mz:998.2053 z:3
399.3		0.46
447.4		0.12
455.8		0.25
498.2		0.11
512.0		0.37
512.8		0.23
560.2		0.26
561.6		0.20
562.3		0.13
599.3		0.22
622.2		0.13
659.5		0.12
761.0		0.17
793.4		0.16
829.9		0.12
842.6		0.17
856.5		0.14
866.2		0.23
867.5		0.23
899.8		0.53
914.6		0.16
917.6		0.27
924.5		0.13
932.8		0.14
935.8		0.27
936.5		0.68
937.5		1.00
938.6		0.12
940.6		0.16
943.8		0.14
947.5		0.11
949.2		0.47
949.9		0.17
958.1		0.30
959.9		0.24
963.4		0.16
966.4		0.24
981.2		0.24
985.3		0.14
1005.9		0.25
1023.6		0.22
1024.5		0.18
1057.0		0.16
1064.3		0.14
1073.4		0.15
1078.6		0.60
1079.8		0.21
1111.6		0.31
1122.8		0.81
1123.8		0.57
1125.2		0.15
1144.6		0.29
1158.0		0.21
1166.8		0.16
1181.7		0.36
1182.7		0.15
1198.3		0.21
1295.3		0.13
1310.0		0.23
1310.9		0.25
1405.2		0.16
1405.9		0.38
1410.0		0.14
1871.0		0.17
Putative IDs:
- (+229.16)-TTLHDLLVPDWYGSSPDPAVTPLIR [0.99]
PTMs: a TMT 6/10/11-plex tag on the N-terminus | Elemental formula: C135[13C]4H215N32[15N]O40 | Monoisotopic mass: 2991.5909 Da | Precursor error: +1.1 ppm | Bonds covered: 14 of 24 | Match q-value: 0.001 | Protein's organism: Paratrimastix pyriformis | Order taken from the database: T1-D5, P9-D10, G13-S14, P18-V20, P22-I24
Ion assignments:
y4: 498.2
y5: 599.3
y8: 866.2
y9: 981.2
y10: 1078.6
y15^2: 829.9
y17: 1871.0
y17^2: 935.8
y18^2: 985.3
b5^2: 399.3
b6^2: 455.8
b7: 1023.6
b7^2: 512.0
b8: 1122.8
b11^2: 761.0
b12^2: 842.6
b14^2: 914.6
b15^2: 958.1
b17^2: 1064.3
b24^2: 1410.0
y9-H2O: 963.4
b15-H2O^2: 949.2
b7 13C: 1024.5
y10 13C: 1079.8
b8 13C: 1123.8

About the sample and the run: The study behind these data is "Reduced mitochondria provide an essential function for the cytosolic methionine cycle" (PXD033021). Organism(s): Paratrimastix pyriformis. The sample: material: cells; tmt channels: differential centrifugation subcellular fractions (LOPIT). The protease here was trypsin. Acquired on Orbitrap Fusion with CID. Fragment masses are of low resolution, good to about 0.5 m/z.